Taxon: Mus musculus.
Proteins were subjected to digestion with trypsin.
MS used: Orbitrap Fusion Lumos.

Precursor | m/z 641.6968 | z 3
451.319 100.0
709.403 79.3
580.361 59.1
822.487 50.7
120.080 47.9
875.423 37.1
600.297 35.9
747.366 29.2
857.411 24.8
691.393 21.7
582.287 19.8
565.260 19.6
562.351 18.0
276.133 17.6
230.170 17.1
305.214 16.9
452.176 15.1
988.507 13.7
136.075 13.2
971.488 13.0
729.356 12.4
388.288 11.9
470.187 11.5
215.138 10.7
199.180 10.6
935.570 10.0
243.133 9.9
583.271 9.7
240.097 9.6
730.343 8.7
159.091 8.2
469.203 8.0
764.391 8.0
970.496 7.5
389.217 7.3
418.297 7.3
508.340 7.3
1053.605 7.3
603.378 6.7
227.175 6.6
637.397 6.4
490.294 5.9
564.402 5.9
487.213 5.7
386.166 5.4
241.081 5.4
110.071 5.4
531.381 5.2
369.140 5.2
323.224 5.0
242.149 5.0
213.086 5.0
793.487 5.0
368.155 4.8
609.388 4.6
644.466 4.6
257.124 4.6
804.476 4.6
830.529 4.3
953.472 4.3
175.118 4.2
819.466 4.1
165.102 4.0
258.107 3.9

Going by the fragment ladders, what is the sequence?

A precursor at m/z 641.6968 with charge 3+ means a neutral mass of 1922.069 Da.

The y series is read from the C-terminus and starts from water plus a proton (19.018):
y1 451.319: +432.301 = K(+304.21)
y2 580.361: +129.042 = E
y3 709.403: +129.042 = E
y4 822.487: +113.084 = L/I
y5 935.570: +113.083 = L/I
From the last y ion to the whole peptide (MH+): 987.51 = a stretch of undetermined residues

b series, reading in from the N-terminus, initial value a proton (1.007):
b2 257.124: +256.117 = a mass that would fit Q + Q
b3 386.166: +129.042 = E
b4 487.213: +101.047 = T
b5 600.297: +113.084 = L/I
b6 747.366: +147.069 = F
b7 875.423: +128.057 = Q
b8 988.507: +113.084 = L/I

What the steps support is [gap 256.117]ETLFQLLLEEK(tmtpro); they leave the rest open. L = Leu or Ile.

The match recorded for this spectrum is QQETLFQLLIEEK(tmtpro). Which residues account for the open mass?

256.117: QQ, 256.117 by calculation
Whole peptide: calculated 1922.069 Da, measured 1922.069.

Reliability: very strong
Fragment matches:
451.319 → y1
709.403 → y3
580.361 → y2
822.487 → y4
120.080 → imm. F
875.423 → b7
600.297 → b5
747.366 → b6
857.411 → b7-H2O
691.393 → y3-H2O
582.287 → b5-H2O
562.351 → y2-H2O
276.133 → FQ internal
305.214 → tag ion
988.507 → b8
971.488 → b8-NH3
729.356 → b6-H2O
470.187 → b4-NH3
215.138 → TL internal
199.180 → LL-CO internal
935.570 → y5
243.133 → IE internal
583.271 → b5-NH3
240.097 → b2-NH3
730.343 → b6-NH3
469.203 → b4-H2O
970.496 → b8-H2O
389.217 → LFQ internal
227.175 → LL internal
487.213 → b4
386.166 → b3
369.140 → b3-NH3
242.149 → QL internal
368.155 → b3-H2O
257.124 → b2
804.476 → y4-H2O
258.107 → QE internal